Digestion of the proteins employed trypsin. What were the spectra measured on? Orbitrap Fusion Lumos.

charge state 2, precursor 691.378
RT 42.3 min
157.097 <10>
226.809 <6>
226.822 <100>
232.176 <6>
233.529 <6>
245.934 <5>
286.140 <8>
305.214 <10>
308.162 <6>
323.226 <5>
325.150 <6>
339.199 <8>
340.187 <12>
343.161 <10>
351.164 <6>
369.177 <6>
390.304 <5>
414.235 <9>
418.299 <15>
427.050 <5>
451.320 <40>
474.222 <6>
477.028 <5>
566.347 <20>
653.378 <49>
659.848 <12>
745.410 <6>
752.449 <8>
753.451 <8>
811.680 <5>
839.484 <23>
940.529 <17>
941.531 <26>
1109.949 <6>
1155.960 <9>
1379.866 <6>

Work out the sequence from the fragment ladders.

The precursor is at m/z 691.378, its charge is 2+, and its neutral mass is 1380.741 Da.

y ions in order from the C-terminus, measured from water plus a proton (19.018):
y1 451.320: +432.302 = K(+304.21)
y2 566.347: +115.027 = D
y3 653.378: +87.031 = S
y4 752.449: +99.071 = V
y5 839.484: +87.035 = S
y6 940.529: +101.045 = T
Subtract the last y ion from the whole peptide (MH+): 441.22 = an open gap

b series, reading in from the N-terminus, initial value a proton (1.007):
b? 157.097: +156.090 = a gap consistent with R, or G + V
b? 286.140: +129.043 = E
b? 343.161: +57.021 = G

Across the two ladders, b 343.161 to the complement of y 940.529: 99.07 = V

That gives [gap 156.090]EGVTSVSDK(+304.21); these steps do not settle the rest.

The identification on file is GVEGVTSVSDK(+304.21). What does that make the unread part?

156.090 = GV (calculated 156.090)
Whole peptide: calculated 1380.742 Da, measured 1380.741.

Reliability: secure
Peak assignments:
  157.097 b2
  286.140 b3
  305.214 cleaved tag
  325.150 b4-H2O
  343.161 b4
  451.320 y1
  566.347 y2
  653.378 y3
  752.449 y4
  839.484 y5
  940.529 y6